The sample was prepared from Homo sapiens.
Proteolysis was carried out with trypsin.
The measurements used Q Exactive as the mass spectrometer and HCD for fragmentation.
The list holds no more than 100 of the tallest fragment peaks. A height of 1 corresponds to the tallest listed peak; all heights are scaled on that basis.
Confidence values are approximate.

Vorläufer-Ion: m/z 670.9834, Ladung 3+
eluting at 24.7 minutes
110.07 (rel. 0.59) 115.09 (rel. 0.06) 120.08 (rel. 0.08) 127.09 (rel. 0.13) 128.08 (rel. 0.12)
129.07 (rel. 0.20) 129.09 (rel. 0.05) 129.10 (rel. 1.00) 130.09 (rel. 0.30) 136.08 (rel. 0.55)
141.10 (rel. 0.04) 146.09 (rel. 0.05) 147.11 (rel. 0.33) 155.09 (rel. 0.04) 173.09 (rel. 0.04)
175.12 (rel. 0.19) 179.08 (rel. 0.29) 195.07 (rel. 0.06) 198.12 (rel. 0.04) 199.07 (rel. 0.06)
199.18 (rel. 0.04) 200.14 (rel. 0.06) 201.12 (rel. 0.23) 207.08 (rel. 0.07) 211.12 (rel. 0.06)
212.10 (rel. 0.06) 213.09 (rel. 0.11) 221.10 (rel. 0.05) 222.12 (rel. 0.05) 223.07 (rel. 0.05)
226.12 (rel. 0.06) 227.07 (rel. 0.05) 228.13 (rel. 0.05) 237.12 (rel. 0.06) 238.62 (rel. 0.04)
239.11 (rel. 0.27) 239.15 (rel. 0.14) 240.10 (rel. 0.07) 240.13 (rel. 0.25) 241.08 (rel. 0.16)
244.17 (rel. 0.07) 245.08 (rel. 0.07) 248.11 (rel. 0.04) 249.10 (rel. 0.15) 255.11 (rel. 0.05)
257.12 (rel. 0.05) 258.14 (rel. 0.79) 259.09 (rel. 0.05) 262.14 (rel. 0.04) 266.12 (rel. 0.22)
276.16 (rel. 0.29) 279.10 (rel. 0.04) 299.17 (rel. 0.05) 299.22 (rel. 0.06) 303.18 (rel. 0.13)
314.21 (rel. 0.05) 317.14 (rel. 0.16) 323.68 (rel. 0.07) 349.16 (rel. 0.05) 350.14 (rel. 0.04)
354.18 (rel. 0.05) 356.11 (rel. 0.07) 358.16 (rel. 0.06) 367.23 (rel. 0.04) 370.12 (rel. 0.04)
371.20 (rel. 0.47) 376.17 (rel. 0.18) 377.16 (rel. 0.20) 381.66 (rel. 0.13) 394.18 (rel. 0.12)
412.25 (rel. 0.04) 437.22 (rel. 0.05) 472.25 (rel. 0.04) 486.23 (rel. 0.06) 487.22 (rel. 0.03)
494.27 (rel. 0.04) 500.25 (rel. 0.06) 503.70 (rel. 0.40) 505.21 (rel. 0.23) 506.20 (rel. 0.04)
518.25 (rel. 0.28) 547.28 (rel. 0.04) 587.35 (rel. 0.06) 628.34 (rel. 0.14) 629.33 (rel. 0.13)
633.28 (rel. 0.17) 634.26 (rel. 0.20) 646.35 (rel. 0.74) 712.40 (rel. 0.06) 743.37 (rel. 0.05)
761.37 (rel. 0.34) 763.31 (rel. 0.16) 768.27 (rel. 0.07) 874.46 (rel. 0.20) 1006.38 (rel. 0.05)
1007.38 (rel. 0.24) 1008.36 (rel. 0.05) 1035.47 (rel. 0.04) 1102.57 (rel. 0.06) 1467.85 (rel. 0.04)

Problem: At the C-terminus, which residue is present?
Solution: Lysine [K].

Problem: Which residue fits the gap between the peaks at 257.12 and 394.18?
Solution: With a residue mass of 137.06, histidine (H) matches the gap of 137.06.

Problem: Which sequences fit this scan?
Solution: QQHQEEEDILDVRDEK (very strong)

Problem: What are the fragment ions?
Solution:
y1+ 147.11
y2+ 276.16
y4+ 547.28
y5+ 646.35
y5++ 323.68
y6+ 761.37
y7+ 874.46
y8++ 494.27
y9+ 1102.57
b2+ 257.12
b3+ 394.18
y1-H2O+ 129.10
y1-NH3+ 130.09
y2-H2O+ 258.14
y5-H2O+ 628.34
y5-NH3+ 629.33
y6-H2O+ 743.37
b2-H2O+ 239.11
b2-NH3+ 240.10
b3-H2O+ 376.17
b3-NH3+ 377.16
b4-NH3+ 505.21
b5-H2O+ 633.28
b5-NH3+ 634.26
b5-H2O++ 317.14
b6-NH3+ 763.31
b6-H2O++ 381.66
b8-H2O+ 1006.38
b8-NH3+ 1007.38
b8-H2O++ 503.70
internal-ED-H2O 227.07
internal-EE-H2O 241.08
internal-ED 245.08
internal-EE 259.09
internal-QH 266.12
internal-EDI 358.16
internal-DVR 371.20
internal-DVRD 486.23
internal-VRDE 500.25
imm(H) 110.07